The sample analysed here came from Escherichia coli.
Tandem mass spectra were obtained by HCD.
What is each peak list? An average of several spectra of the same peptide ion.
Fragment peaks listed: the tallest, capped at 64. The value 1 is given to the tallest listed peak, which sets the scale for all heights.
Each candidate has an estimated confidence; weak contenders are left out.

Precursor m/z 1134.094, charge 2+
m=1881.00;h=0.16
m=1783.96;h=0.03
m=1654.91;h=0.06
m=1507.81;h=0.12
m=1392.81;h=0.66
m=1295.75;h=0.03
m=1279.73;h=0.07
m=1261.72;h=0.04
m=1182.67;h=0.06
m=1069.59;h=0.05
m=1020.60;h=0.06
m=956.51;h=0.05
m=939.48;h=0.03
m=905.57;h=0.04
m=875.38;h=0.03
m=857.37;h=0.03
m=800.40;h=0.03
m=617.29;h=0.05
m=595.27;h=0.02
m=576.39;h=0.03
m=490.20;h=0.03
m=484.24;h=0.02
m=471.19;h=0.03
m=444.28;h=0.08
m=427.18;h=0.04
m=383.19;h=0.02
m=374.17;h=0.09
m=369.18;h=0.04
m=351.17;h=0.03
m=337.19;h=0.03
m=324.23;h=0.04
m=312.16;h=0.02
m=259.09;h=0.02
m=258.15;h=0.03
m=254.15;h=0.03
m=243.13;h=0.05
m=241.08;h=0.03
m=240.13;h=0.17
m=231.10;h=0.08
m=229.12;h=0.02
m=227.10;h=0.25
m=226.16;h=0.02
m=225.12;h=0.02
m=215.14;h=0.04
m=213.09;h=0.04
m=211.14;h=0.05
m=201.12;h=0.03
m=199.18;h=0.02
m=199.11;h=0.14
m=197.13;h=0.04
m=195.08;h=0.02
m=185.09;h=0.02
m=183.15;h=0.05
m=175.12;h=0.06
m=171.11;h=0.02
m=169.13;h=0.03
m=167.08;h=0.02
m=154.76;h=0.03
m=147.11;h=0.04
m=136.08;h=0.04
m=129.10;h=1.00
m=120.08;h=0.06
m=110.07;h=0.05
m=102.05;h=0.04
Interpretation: EEKPEFDPILLRPVDDLEL (confidence 0.99)
Monoisotopic mass: 2266.1733 Da
Intensity explained: 38%
Protein's organism: Escherichia coli
Peaks accounted for: 102.05: a1; 120.08: Imm-F; 231.10: a2; 241.08: b2-H2O; 243.13: y2-H2O; 259.09: b2; 312.16: int PVD; 324.23: int PIL; 369.18: b3-H2O; 374.17: int PEF; 427.18: int PVDD; 484.24: b4; 595.27: b5-H2O; 800.40: y7; 857.37: b7-H2O; 875.38: b7; 939.48: y8-NH3; 956.51: y8; 1069.59: y9; 1182.67: y10; 1295.75: y11; 1392.81: y12; 1654.91: y14; 1783.96: y15; 1881.00: y16